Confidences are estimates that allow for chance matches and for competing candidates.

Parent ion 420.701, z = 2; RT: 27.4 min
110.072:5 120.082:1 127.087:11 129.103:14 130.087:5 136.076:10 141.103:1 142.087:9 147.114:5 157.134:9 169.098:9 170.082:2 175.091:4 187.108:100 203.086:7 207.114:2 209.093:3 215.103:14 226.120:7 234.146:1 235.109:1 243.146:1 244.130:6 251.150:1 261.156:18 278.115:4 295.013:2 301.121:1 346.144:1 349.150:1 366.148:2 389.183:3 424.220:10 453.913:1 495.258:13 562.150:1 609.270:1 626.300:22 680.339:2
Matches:
1. DVMAYNK [confident, 99%]
PTMs: none | Molecular formula: C36H57N9O12S | Calculated mass: 839.3847 Da | Protein: Beta-hexosaminidase subunit alpha (HEXA, P06865) | Protein positions: 191-197 | Taxon: Homo sapiens | Neutral mass: 839.387 Da
Identified fragments:
147.11 → y_1
261.16 → y_2
424.22 → y_3
495.26 → y_4
626.30 → y_5
215.10 → b_2
346.14 → b_3
129.10 → y_1-H2O
130.09 → y_1-NH3
243.15 → y_2-H2O
244.13 → y_2-NH3
609.27 → y_5-NH3
187.11 → a_2
175.09 → int MA-CO
203.09 → int MA
207.11 → int AY-CO
235.11 → int AY
278.12 → int YN
349.15 → int AYN
366.15 → int MAY
136.08 → Imm-Y

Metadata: Origin (species): Homo sapiens. Tandem mass spectra were obtained by HCD.